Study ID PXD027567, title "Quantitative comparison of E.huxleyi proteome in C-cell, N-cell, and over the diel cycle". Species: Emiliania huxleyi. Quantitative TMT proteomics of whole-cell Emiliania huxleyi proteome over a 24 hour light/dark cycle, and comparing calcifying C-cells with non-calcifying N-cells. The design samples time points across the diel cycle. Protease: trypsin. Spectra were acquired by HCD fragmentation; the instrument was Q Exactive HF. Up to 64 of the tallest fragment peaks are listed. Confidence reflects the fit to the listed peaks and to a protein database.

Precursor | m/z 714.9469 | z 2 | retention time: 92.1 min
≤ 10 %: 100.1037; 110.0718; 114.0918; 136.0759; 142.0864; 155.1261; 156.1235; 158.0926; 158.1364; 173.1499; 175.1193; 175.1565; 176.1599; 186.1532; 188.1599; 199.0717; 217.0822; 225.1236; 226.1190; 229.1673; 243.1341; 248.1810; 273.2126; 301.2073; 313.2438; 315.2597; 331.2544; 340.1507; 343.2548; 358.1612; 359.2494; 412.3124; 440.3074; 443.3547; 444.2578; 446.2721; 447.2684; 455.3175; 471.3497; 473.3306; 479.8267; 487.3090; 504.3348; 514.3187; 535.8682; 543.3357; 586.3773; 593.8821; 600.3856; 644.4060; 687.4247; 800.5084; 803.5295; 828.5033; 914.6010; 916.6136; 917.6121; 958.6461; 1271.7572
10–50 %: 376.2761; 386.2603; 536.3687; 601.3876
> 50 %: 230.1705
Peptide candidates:
* [Acetyl]-VTDIK[TMT6plex]PQK[TMT6plex] - 99%
PTMs: acetylation on the N-terminus, a TMT 6/10/11-plex tag on K5 and a TMT 6/10/11-plex tag on K8
Formula: C59[13C]8H115N13[15N]2O18
Explained intensity: 65%
Protein's organism: Emiliania huxleyi
Ion assignments:
114.09  a(1)
142.09  b(1)
225.12  b(2)-H2O
230.17  cleaved tag
243.13  b(2)
340.15  b(3)-H2O
358.16  b(3)
359.25  y(1)-NH3
376.28  y(1)
479.83  y(4)^2+
487.31  y(2)-NH3
504.33  y(2)
536.37  y(5)^2+
586.38  DIK[TMT6plex] internal
593.88  y(6)^2+
601.39  y(3)
644.41  y(7)^2+
687.42  TDIK[TMT6plex] internal
800.51  a(5)
828.50  b(5)
958.65  y(4)